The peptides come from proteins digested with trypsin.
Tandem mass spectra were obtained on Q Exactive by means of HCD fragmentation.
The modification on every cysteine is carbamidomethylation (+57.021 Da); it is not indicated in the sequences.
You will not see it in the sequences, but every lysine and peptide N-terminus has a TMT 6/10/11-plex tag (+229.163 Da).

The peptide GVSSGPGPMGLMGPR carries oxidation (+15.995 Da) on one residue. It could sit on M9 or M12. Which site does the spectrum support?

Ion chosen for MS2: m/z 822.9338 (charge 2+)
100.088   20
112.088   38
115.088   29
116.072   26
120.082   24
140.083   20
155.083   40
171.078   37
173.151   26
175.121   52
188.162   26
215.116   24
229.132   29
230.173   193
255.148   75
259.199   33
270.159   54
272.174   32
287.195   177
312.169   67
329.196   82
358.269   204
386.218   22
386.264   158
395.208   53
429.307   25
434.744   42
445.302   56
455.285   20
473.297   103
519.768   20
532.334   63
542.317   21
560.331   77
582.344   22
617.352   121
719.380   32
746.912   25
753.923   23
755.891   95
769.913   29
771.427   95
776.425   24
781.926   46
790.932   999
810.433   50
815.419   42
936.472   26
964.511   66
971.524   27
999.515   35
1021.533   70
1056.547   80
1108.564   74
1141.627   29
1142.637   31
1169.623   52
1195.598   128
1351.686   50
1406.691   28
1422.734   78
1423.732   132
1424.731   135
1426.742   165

Site assignment: M12 (GVSSGPGPMGLM[Oxidation]GPR). Looking at b_9 at 999.515, b_10 at 1056.547 and b_11 at 1169.623, the match is with M12, not with M9.

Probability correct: 99%
Assignments:
112.09	immonium R-NH3
175.12	y_1
230.17	whole tag
255.15	y_2-NH3
259.20	a_1
272.17	y_2
287.20	b_1
312.17	y_3-NH3
329.20	y_3
358.27	a_2
386.26	b_2
445.30	a_3
455.29	b_3-H2O
473.30	b_3
532.33	a_4
542.32	b_4-H2O
560.33	b_4
582.34	y_6-CH4SO
617.35	b_5
771.43	b_7
790.93	parent-CH4SO^2
810.43	y_8-CH4SO
964.51	y_10-CH4SO
971.52	a_9
999.52	b_9
1021.53	y_11-CH4SO
1056.55	b_10
1108.56	y_12-CH4SO
1141.63	a_11
1142.64	a_11 isotope
1169.62	b_11
1195.60	y_13-CH4SO